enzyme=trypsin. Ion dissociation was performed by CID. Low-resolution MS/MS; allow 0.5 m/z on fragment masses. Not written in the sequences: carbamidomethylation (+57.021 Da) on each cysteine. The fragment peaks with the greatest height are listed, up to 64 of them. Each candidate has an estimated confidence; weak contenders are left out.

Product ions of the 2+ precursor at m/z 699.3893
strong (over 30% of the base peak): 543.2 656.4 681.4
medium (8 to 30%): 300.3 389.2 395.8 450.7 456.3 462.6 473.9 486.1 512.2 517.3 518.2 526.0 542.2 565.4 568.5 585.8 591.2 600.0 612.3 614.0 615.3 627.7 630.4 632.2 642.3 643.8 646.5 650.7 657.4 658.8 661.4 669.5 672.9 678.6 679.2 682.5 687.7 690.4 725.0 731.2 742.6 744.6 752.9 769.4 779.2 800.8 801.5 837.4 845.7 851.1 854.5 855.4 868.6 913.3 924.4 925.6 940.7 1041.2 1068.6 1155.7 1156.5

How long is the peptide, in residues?
13 residues.

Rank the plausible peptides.
- NQSSLVLIGDAFK(+6.02) (prob. 99%)

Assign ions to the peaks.
y2 (300.3), a4 (389.2), y4 (486.1), b5-H2O (512.2), y5 (543.2), b6-NH3 (612.3), y6 (656.4), precursor-H2O^2+ (690.4), b7 (742.6), y7 (769.4), b8-H2O (837.4), b8 (855.4), y8 (868.6), y10 (1068.6), y11 (1155.7), y11 iso1 (1156.5)